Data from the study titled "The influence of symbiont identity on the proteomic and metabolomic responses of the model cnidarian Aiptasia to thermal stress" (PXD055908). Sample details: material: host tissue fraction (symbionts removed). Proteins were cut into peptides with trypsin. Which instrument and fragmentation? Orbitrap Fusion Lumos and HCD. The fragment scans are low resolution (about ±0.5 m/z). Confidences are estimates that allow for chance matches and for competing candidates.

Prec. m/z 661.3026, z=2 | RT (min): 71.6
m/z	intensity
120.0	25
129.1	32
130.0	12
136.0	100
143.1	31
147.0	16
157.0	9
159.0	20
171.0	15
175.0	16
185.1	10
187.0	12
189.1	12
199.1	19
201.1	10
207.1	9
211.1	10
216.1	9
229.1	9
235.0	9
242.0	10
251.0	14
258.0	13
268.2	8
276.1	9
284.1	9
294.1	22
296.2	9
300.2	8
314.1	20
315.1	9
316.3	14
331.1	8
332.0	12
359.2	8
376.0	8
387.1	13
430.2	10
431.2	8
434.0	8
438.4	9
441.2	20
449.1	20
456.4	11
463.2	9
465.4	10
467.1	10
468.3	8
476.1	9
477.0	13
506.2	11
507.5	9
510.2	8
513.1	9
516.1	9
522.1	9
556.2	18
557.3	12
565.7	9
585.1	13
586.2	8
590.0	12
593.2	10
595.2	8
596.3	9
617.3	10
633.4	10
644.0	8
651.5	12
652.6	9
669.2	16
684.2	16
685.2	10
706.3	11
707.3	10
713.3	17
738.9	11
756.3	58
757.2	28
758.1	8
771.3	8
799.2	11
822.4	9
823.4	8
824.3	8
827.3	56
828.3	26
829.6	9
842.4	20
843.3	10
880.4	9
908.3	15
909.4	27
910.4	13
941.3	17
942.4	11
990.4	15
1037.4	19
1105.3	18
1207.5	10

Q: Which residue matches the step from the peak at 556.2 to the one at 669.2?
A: They sit 113.0 apart, and that matches leucine or isoleucine (L/I) (residue mass 113.1).

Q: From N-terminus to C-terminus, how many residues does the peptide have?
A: Residues: 11.

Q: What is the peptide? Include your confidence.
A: {"ESDYASIDFFK": 0.99}

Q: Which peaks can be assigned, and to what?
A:
120.0 F immonium
129.1 y1-H2O
136.0 Y immonium
147.0 y1
189.1 a2
276.1 y2-H2O
294.1 y2
314.1 b3-H2O
332.0 b3
441.2 y3
467.1 a4
477.0 b4-H2O
556.2 y4
669.2 y5
756.3 y6
757.2 y6 13C
827.3 y7
828.3 y7 13C
990.4 y8

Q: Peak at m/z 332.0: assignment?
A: At m/z 332.0: b3, corresponding to the first 3 residues (ESD), charge 1+.

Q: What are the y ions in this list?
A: y1, y2, y3, y4, y5, y6, y7 and y8.

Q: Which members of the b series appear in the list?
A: b3.